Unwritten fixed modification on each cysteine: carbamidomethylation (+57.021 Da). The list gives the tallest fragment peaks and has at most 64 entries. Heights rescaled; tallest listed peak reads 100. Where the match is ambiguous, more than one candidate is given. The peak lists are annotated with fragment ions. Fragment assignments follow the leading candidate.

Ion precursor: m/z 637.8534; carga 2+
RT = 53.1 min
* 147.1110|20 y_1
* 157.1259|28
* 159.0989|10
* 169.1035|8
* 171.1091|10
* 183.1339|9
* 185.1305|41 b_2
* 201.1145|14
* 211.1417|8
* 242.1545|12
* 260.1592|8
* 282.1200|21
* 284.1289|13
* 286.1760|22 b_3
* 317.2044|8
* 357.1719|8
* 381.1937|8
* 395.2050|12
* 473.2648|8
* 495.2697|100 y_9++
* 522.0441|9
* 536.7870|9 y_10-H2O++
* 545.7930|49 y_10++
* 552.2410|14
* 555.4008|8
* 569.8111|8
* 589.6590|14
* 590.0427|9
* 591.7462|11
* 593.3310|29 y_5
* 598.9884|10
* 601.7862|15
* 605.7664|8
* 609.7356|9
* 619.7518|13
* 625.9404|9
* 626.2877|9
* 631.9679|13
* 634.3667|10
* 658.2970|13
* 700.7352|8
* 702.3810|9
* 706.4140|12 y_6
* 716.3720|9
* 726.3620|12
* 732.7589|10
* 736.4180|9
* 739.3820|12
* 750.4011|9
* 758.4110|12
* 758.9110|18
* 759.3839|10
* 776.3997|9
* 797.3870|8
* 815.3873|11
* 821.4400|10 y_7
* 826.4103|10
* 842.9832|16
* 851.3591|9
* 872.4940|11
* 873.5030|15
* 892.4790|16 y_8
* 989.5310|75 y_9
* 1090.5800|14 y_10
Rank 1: AITPADLPTTFK (very strong, 99%)
Modified residues: none | Elemental formula: C59H95N13O18 | Calculated monoisotopic mass: 1273.6918 Da | Observed mass: 1273.692 Da | Order not fixed by the main ion series: A1-I2, P8-F11

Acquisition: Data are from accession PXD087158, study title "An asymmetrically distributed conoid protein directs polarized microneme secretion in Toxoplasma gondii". The sample was taken from Toxoplasma gondii ME49. The sample: extract: streptavidin enrichment of biotinylated proteins, in-gel tryptic digest. The peptides result from digestion with trypsin.